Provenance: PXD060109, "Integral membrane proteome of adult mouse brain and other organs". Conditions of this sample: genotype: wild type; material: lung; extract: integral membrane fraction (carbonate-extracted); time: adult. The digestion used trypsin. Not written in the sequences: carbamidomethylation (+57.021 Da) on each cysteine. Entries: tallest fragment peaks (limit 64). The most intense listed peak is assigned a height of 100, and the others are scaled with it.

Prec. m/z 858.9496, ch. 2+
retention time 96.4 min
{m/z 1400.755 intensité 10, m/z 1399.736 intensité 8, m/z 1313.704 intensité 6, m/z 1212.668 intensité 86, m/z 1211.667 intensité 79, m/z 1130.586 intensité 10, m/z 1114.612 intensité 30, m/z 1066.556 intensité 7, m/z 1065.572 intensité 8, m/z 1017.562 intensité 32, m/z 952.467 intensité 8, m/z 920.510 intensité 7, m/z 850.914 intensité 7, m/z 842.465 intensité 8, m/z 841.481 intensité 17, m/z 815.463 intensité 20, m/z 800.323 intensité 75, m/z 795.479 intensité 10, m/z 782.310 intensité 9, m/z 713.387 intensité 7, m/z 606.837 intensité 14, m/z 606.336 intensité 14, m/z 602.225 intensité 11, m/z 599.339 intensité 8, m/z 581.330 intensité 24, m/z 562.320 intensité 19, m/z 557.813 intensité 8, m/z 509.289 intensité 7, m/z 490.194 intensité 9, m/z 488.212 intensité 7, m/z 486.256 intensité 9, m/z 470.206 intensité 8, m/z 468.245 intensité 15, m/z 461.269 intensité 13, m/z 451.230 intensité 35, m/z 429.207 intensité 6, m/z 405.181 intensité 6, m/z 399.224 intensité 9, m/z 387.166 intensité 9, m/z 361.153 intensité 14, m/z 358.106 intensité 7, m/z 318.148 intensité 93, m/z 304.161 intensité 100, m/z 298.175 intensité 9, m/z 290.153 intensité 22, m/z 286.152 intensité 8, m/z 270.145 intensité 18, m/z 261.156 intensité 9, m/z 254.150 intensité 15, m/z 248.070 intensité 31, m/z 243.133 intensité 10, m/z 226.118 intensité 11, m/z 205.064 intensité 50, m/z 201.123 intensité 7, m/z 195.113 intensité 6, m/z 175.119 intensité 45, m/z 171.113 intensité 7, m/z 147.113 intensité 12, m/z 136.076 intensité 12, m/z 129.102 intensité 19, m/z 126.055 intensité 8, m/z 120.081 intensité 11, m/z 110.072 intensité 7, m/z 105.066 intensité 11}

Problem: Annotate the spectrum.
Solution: 147.113: y1+, 920.510: y8+, 1017.562: y9+, 509.289: y9++, 1114.612: y10+, 557.813: y10++, 1211.667: y11+, 606.336: y11++, 1399.736: y13+, 205.064: b2+, 318.148: b3+, 405.181: b4+, 129.102: y1-H2O+, 254.150: b3-CH4SO+, 387.166: b4-H2O+, 488.212: b5-H2O+, 290.153: a3+, 399.224: int. LSTP, 136.076: immonium Y, 606.837: y11++ isotope, 1212.668: y11+ isotope

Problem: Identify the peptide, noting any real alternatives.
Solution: M[Oxidation]GLSTPPPPAYESIIK (high, 99%)

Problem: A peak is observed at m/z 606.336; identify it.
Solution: The peak at m/z 606.336 belongs to y11++, i.e. the last 11 residues (PPPPAYESIIK), charge 2+.

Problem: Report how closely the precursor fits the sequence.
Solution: Taking 858.9475 as the calculated m/z, the error equals +2.5 ppm.